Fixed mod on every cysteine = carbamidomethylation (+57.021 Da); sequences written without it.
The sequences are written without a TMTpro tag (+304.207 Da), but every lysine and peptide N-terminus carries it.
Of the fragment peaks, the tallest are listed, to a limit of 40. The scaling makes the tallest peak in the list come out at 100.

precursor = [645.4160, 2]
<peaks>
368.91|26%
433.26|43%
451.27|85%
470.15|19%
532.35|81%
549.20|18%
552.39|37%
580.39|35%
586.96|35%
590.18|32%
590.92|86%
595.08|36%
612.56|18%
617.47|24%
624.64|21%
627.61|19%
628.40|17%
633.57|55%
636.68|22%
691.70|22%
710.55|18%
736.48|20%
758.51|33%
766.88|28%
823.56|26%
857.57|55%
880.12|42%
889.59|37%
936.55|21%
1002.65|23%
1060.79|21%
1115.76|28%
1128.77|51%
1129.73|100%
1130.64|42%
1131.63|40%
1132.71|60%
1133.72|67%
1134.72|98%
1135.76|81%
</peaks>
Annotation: 433.26 is b1 | 532.35 is b2 | 617.47 is a3 | 636.68 is precursor-H2O²⁺ | 758.51 is y6 | 857.57 is y7 | 889.59 is b5 | 1002.65 is b6 | 1115.76 is b7
Interpretation: QVLPFLLR, 0.99
Modified residues: only the fixed ones; Molecular formula: C56[13C]7H105N13[15N]2O13; Theoretical neutral mass: 1288.8192 Da; Precursor mass error: -1.3 ppm; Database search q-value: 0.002; Protein match: TATA-binding protein-associated factor 172 (BTAF1, O14981); Residues: 1495-1502; Taxon: Homo sapiens; Precursor neutral mass: 1288.817 Da; Stretches of unproven order: L3-F5

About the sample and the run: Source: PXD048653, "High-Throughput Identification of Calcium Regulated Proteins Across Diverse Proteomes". Organism: Homo sapiens. The sample: strain: HEK293T; material: cell lysate, soluble fraction after heating; treatment: thermal gradient 42-62 °C (PISA); fraction: 3. For digestion, trypsin was used. Mass spectrometer: Orbitrap Eclipse. Fragmentation method: CID. Low-resolution MS/MS; allow 0.5 m/z on fragment masses.